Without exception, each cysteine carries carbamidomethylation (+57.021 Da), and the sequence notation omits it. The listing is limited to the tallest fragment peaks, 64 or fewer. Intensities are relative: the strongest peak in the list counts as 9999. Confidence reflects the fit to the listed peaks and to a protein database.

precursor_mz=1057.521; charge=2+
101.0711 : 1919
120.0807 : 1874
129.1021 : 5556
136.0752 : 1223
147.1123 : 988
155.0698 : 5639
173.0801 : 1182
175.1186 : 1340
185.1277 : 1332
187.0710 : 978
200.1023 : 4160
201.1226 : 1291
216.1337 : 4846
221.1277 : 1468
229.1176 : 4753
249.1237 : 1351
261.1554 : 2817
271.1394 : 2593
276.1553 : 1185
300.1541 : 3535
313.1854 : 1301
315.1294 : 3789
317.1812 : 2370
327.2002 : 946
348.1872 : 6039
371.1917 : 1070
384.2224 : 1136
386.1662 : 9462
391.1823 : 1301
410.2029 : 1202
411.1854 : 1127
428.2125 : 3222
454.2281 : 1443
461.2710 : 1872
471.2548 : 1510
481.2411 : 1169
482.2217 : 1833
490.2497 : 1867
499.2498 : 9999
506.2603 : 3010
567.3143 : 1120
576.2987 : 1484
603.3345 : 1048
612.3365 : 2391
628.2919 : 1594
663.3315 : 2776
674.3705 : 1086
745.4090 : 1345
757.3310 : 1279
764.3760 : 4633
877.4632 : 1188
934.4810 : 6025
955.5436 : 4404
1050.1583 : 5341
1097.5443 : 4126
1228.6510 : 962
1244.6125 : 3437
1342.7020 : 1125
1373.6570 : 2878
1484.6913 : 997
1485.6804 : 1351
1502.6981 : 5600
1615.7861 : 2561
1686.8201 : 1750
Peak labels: 261.1554 = y2, 348.1872 = y3, 461.2710 = y4, 576.2987 = y5, 663.3315 = y6, 764.3760 = y7, 877.4632 = y8, 934.4810 = y9, 1097.5443 = y10, 1244.6125 = y11, 1373.6570 = y12, 1502.6981 = y13, 1615.7861 = y14, 1686.8201 = y15, 229.1176 = b2, 300.1541 = b3, 428.2125 = b4, 499.2498 = b5, 612.3365 = b6, 1484.6913 = y13-H2O, 1485.6804 = y13-NH3, 410.2029 = b4-H2O, 411.1854 = b4-NH3, 481.2411 = b5-H2O, 482.2217 = b5-NH3, 201.1226 = a2, 471.2548 = a5, 185.1277 = internal AI, 187.0710 = internal DA, 200.1023 = internal AQ, 216.1337 = internal SK, 271.1394 = internal AQA, 313.1854 = internal QAI, 315.1294 = internal DAQ, 384.2224 = internal AQAI, 386.1662 = internal DAQA, 101.0711 = Q immonium, 120.0807 = F immonium, 136.0752 = Y immonium
Rank 1: IDAQAIEEFYGLTSDISKN
Posterior probability: 99%
Modifications: none | Share of listed intensity explained: 70% | Peptide ends: one end was not made by the enzyme

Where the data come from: The sample material stems from Homo sapiens. Sample conditions: material: cells; treatment: bait: FLAG-S-USP46; extract: tandem affinity purification (anti-FLAG then S-protein). The protease here was trypsin. These are HCD spectra acquired on Q Exactive.